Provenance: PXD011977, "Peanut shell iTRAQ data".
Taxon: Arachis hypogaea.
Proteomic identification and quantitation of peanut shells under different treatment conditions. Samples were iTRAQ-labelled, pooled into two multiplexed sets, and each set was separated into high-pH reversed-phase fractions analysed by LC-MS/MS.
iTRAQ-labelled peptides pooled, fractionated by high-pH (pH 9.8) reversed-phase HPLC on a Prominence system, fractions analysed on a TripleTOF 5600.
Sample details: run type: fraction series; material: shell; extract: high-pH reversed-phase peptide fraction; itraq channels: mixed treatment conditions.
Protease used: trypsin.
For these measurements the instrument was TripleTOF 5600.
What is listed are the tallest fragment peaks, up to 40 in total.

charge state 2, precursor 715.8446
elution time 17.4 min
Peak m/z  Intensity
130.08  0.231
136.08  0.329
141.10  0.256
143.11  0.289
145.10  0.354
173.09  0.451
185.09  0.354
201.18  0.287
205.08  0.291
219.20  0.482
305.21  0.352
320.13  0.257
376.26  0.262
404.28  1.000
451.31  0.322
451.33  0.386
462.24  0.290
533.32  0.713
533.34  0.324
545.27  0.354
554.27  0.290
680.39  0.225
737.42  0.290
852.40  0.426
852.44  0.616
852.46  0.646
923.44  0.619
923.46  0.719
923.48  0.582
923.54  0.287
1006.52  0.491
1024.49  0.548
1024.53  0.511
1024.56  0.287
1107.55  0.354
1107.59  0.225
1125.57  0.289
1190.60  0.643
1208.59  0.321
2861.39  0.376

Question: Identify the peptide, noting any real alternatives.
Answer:
#1 [iTRAQ8plex]-VEFGDATTTAD - very strong

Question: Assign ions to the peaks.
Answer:
* 205.08 = y2
* 404.28 = b1
* 533.32 = b2
* 680.39 = b3
* 737.42 = b4
* 852.44 = b5
* 923.48 = b6
* 1024.53 = b7
* 1125.57 = b8
* 1006.52 = b7-H2O
* 1107.55 = b8-H2O
* 320.13 = int(FGD)

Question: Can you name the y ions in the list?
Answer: y2.